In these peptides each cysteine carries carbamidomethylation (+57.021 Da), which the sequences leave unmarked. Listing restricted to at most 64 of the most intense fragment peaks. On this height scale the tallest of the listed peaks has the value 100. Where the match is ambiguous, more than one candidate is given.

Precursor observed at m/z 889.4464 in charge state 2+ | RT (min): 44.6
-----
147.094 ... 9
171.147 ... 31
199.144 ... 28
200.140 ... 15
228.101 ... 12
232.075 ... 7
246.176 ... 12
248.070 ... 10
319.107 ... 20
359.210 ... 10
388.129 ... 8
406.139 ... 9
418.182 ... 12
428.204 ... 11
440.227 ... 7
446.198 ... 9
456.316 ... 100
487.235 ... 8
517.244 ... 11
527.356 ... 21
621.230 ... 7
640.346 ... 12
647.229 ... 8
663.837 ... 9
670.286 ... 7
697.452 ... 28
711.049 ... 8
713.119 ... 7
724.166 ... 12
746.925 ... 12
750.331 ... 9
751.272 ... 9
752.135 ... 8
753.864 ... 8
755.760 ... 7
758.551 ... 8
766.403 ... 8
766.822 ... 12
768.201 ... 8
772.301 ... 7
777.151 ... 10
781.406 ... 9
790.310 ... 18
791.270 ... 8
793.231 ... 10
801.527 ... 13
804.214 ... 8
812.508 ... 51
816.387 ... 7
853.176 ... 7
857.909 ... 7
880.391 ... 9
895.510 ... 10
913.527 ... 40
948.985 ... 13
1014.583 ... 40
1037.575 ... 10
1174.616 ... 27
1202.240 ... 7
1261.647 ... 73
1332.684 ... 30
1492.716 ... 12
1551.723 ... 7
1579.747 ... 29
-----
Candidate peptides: {"VVSCASCTTN(deam)GLAPLVK": "confident, 98%"}
Mods: deamidation on N10 | Calculated monoisotopic mass: 1776.8750 Da | Mass error: +1.8 ppm | Explained intensity: 49% | Protein match: Glyceraldehyde-3-phosphate dehydrogenase GAPDH2 (GAPDH2, A0A125YM60) | Position in protein: 792-808 | Species: Toxoplasma gondii | Observed mass: 1776.878 Da | Residues the ladder does not order: T9-L12, P14-K17
Fragment assignments:
-----
147.094 ... 9 (?)
171.147 ... 31 (a2)
199.144 ... 28 (b2)
200.140 ... 15 (?)
228.101 ... 12 (?)
232.075 ... 7 (CA internal)
246.176 ... 12 (?)
248.070 ... 10 (SC internal)
319.107 ... 20 (SCA internal)
359.210 ... 10 (?)
388.129 ... 8 (?)
406.139 ... 9 (SCAS internal)
418.182 ... 12 (?)
428.204 ... 11 (?)
440.227 ... 7 (?)
446.198 ... 9 (?)
456.316 ... 100 (y4)
487.235 ... 8 (?)
517.244 ... 11 (b5)
527.356 ... 21 (y5)
621.230 ... 7 (?)
640.346 ... 12 (?)
647.229 ... 8 (?)
663.837 ... 9 (?)
670.286 ... 7 (?)
697.452 ... 28 (?)
711.049 ... 8 (?)
713.119 ... 7 (?)
724.166 ... 12 (?)
746.925 ... 12 (?)
750.331 ... 9 (?)
751.272 ... 9 (?)
752.135 ... 8 (?)
753.864 ... 8 (?)
755.760 ... 7 (?)
758.551 ... 8 (?)
766.403 ... 8 (?)
766.822 ... 12 (?)
768.201 ... 8 (?)
772.301 ... 7 (?)
777.151 ... 10 (?)
781.406 ... 9 (?)
790.310 ... 18 (?)
791.270 ... 8 (?)
793.231 ... 10 (?)
801.527 ... 13 (?)
804.214 ... 8 (?)
812.508 ... 51 (?)
816.387 ... 7 (?)
853.176 ... 7 (?)
857.909 ... 7 (?)
880.391 ... 9 (?)
895.510 ... 10 (?)
913.527 ... 40 (y9)
948.985 ... 13 (?)
1014.583 ... 40 (y10)
1037.575 ... 10 (?)
1174.616 ... 27 (y11)
1202.240 ... 7 (?)
1261.647 ... 73 (y12)
1332.684 ... 30 (y13)
1492.716 ... 12 (y14)
1551.723 ... 7 (?)
1579.747 ... 29 (y15)
-----

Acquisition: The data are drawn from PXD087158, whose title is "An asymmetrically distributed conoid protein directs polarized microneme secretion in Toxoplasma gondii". Biological source: Toxoplasma gondii ME49. Proximity-labelling proteomics in Toxoplasma gondii to map protein neighbourhoods of the inner conoid. CF5-TurboID samples were compared with cytosolic TurboID controls, and N- and C-terminal ICAT TurboID fusions were compared with matching controls, with two to three biological replicates each. Biotinylated proteins enriched on streptavidin magnetic beads, separated by SDS-PAGE, in-gel reduced, alkylated and trypsin-digested; peptides analysed by LC-MS/MS on Orbitrap Astral and Orbitrap Eclipse. Conditions of this sample: extract: streptavidin enrichment of biotinylated proteins, in-gel tryptic digest. The peptides come from proteins digested with trypsin.